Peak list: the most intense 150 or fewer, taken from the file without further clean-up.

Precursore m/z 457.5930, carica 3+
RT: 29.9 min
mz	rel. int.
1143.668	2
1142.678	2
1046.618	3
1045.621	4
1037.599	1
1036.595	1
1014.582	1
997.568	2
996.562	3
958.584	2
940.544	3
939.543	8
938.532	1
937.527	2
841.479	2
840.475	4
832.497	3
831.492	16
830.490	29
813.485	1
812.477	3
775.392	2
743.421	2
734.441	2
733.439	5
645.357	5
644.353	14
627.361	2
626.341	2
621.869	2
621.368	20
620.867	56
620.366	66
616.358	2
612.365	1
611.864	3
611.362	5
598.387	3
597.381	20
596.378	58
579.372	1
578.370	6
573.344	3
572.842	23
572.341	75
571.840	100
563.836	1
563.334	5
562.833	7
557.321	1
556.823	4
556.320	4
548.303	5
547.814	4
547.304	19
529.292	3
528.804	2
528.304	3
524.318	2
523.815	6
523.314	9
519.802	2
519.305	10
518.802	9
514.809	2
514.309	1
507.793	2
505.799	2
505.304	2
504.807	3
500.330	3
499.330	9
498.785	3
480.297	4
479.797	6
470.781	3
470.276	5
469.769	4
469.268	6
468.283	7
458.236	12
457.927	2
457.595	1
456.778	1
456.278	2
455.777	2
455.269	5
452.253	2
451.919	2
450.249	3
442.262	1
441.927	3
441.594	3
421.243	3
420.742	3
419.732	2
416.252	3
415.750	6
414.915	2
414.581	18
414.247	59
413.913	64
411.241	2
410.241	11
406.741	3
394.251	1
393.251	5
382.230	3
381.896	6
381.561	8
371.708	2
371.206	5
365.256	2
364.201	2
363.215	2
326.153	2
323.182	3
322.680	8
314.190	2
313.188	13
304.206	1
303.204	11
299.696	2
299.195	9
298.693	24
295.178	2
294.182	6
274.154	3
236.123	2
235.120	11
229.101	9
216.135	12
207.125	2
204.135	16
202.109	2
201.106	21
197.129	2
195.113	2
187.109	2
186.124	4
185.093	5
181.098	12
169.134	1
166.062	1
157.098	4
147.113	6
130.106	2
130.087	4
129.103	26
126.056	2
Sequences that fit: {"MPPSKPHPPVVGK": "99%"}
Modified residues: none | Calculated monoisotopic mass: 1369.7540 Da | Precursor error: +2.3 ppm | Cleavages seen: 11 of 12 | Organism: Homo sapiens | Residues whose order the peaks leave open: P9-V10
Annotated peaks: 129.103: y1-H2O; 130.087: y1-NH3; 130.106: y1-H2O iso1; 147.113: y1; 157.098: int. VG; 169.134: int. PV-CO; 185.093: int. PS; 186.124: y2-H2O; 187.109: y2-NH3; 195.113: int. PP; 197.129: int. PV; 201.106: a2; 202.109: a2 iso1; 204.135: y2; 207.125: int. PH-CO; 216.135: int. SK; 229.101: b2; 235.120: int. PH; 236.123: int. PH iso1; 294.182: int. PPV; 295.178: int. PSK-H2O; 298.693: y6++; 299.195: y6++ iso1; 299.696: y6++ iso2; 303.204: y3; 304.206: y3 iso1; 313.188: int. PSK; 314.190: int. PSK iso1; 326.153: b3; 363.215: int. KPH; 381.561: y11+++; 381.896: y11+++ iso1; 382.230: y11+++ iso2; 393.251: int. PPVV; 394.251: int. PPVV iso1; 410.241: int. PPSK; 411.241: int. PPSK iso1; 413.913: y12+++; 414.247: y12+++ iso1; 414.581: y12+++ iso2; 414.915: y12+++ iso3; 415.750: y8++; 416.252: y8++ iso1; 450.249: int. SKPH; 451.919: parent-NH3+++; 452.253: parent-NH3+++ iso1; 457.595: parent+++; 457.927: parent+++ iso1; 479.797: y9++; 480.297: y9++ iso1; 499.330: y5; 500.330: y5 iso1; 514.309: y10-H2O++; 514.809: y10-H2O++ iso1; 523.314: y10++; 523.815: y10++ iso1; 524.318: y10++ iso2; 547.304: int. PSKPH; 548.303: int. PSKPH iso1; 562.833: y11-H2O++; 563.334: y11-H2O++ iso1; 563.836: y11-H2O++ iso2; 571.840: y11++; 572.341: y11++ iso1; 572.842: y11++ iso2; 573.344: y11++ iso3; 596.378: y6; 597.381: y6 iso1; 598.387: y6 iso2; 611.362: y12-H2O++; 611.864: y12-H2O++ iso1; 612.365: y12-H2O++ iso2; 620.366: y12++; 620.867: y12++ iso1; 621.368: y12++ iso2; 621.869: y12++ iso3; 627.361: int. PHPPVV; 644.353: int. PPSKPH; 645.357: int. PPSKPH iso1; 733.439: y7; 734.441: y7 iso1; 775.392: b7; 830.490: y8; 831.492: y8 iso1; 832.497: y8 iso2; 958.584: y9; 1045.621: y10; 1046.618: y10 iso1; 1142.678: y11

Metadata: Material from Homo sapiens was analysed. Precursor fragmentation: HCD.